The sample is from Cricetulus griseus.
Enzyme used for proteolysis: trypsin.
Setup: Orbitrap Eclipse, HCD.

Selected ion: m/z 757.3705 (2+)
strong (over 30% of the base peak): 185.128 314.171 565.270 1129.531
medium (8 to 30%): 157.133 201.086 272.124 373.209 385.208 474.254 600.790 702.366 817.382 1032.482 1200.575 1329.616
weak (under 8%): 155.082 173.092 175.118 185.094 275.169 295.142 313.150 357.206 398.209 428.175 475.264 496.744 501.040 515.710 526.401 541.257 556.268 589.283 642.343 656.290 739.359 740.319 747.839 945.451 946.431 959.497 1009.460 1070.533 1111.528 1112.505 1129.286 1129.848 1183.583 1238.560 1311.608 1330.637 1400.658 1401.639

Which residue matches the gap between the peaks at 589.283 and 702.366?
The match is leucine or isoleucine (L/I): gap 113.083, residue mass 113.084.

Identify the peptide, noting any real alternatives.
IAEAPSQDLDTPEK
Chance of being right: 0.99

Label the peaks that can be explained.
a2+ = 157.133, int. AE-CO = 173.092, int. PS = 185.094, b2+ = 185.128, int. AE = 201.086, int. AEA = 272.124, int. PSQ-H2O = 295.142, int. PSQ = 313.150, b3+ = 314.171, y3+ = 373.209, b4+ = 385.208, int. PSQD = 428.175, y4+ = 474.254, int. PSQDL = 541.257, y10-H2O++ = 556.268, y10++ = 565.270, y5+ = 589.283, y11++ = 600.790, int. PSQDLD = 656.290, y6+ = 702.366, y7+ = 817.382, y8+ = 945.451, y9+ = 1032.482, y10-H2O+ = 1111.528, y10-NH3+ = 1112.505, y10+ = 1129.531, y11+ = 1200.575, y12-H2O+ = 1311.608, y12+ = 1329.616, y13+ = 1400.658

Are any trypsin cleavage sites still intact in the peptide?
No.

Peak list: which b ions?
b2, b3 and b4.

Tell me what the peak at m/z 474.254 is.
Peak at m/z 474.254, assigned y4+: the last 4 residues (TPEK), charge 1+.